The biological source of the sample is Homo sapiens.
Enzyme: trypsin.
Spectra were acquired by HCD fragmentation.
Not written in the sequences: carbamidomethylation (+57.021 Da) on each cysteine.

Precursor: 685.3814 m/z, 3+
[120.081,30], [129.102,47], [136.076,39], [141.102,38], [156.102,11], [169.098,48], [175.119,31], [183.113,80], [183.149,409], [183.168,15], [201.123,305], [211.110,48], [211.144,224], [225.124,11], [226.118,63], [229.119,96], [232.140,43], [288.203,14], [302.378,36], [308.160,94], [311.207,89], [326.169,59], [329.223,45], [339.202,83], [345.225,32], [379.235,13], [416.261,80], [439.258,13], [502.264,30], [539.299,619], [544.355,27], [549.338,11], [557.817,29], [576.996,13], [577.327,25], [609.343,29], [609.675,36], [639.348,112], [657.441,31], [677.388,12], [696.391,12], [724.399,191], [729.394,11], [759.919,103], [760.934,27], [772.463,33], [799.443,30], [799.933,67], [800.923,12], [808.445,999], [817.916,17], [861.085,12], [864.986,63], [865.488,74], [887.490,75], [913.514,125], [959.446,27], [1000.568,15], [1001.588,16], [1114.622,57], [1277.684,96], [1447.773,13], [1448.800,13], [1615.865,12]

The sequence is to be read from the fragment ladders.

The precursor, m/z 685.3814 with charge state 3+, has neutral mass 2053.122 Da.

y series read C-terminus first; origin at water plus a proton (19.018):
y1 175.119: +156.101 = R
y2 232.140: +57.021 = G
y3 345.225: +113.085 = L/I
y4 416.261: +71.036 = A
y5 544.355: +128.094 = K
y6 657.441: +113.086 = L/I
y7 772.463: +115.022 = D
y8 887.490: +115.027 = D
y9 1000.568: +113.078 = L/I
y10 1114.622: +114.054 = N
y11 1277.684: +163.062 = Y
y13 1447.773: +170.089 = a gap, perhaps A + V, or G + L/I
y15 1615.865: +168.092 = a gap, perhaps A + P
Final y -> MH+: 438.26 = an open gap

b series | from N-terminus | start H+ (1.007):
b2 229.119: +228.112 = a gap, perhaps D + L/I, or E + V, or M + P
b3 326.169: +97.050 = P
b4 439.258: +113.089 = L/I

That gives {228.112}PL{168.092}{170.089}YNLDDLKALGR; these steps do not settle the rest. I and L are not distinguished.

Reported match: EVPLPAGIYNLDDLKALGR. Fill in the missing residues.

228.112 = EV (calculated 228.111)
168.092 = PA (calculated 168.090)
170.089 = GI (calculated 170.106)
Whole peptide: calculated 2053.121 Da, measured 2053.122.

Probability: 99%
Marked peaks: immonium Y (136.076), internal PA-CO (141.102), internal PA (169.098), y1 (175.119), internal PL-CO (183.149), a2 (201.123), b2-H2O (211.110), internal PL (211.144), internal PAG (226.118), b2 (229.119), y2 (232.140), b3-H2O (308.160), b3 (326.169), y6(2+) (329.223), internal LPAG (339.202), y3 (345.225), internal PLPA (379.235), y4 (416.261), b4 (439.258), internal PAGIY (502.264), y5 (544.355), internal PLPAGI (549.338), y10(2+) (557.817), y16(3+) (576.996), y16(3+) isotope (577.327), y17(3+) (609.343), y17(3+) isotope (609.675), y11(2+) (639.348), y6 (657.441), y13(2+) (724.399), y14(2+) (759.919), y7 (772.463), y15-H2O(2+) (799.443), y15-NH3(2+) (799.933), y15(2+) (808.445), y16(2+) (864.986), y16(2+) isotope (865.488), y8 (887.490), y17(2+) (913.514), y9 (1000.568), y10 (1114.622), y11 (1277.684), y13 (1447.773), y15 (1615.865)